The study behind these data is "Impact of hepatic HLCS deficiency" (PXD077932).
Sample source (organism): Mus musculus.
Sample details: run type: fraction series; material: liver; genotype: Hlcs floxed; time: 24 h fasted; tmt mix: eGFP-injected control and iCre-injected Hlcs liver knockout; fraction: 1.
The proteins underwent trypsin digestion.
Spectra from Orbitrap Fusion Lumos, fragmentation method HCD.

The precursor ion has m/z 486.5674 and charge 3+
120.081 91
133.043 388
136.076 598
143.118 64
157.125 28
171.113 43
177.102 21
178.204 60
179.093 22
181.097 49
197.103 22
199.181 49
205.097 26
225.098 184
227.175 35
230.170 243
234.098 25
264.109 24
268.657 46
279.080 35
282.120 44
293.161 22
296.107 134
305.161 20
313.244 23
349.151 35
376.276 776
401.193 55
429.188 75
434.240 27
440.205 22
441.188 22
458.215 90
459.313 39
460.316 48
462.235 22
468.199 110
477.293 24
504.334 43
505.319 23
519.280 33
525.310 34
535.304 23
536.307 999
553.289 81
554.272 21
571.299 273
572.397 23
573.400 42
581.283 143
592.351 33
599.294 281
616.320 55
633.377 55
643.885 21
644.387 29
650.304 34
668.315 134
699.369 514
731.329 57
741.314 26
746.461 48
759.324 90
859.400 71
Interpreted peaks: {"376.276": "y(1) +K[+229.1629]", "536.307": "y(2) +C[+57.0215]", "268.657": "y(2)^2+", "699.369": "y(3) +Y", "859.400": "y(4) +C[+57.0215]", "225.098": "b(2) +HS", "282.120": "b(3) +G", "429.188": "b(4) +F", "599.294": "b(6) +GL", "759.324": "b(7) +C[+57.0215]", "519.280": "y(2)-17", "264.109": "b(3)-18", "468.199": "b(5)-18", "581.283": "b(6)-18", "741.314": "b(7)-18", "197.103": "a(2)", "401.193": "a(4)", "571.299": "a(6)", "731.329": "a(7)", "143.118": "internal GL-28", "171.113": "internal GL", "177.102": "internal GF-28", "205.097": "internal GF", "349.151": "internal SGFG", "120.081": "imm F", "133.043": "imm C(cam)", "136.076": "imm Y", "230.170": "intact tag"}
Peptide candidates:
#1 HSGFGLC[+57.0215]YC[+57.0215]K[+229.1629] [99%]
Modified residues: carbamidomethylation on C7, carbamidomethylation on C9 and a TMT 6/10/11-plex tag on K10
Calculated monoisotopic mass: 1456.6794 Da
Intensity explained: 78%
Bonds covered: 7 of 9
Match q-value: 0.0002
Taxon: Mus musculus
Observed mass: 1456.680 Da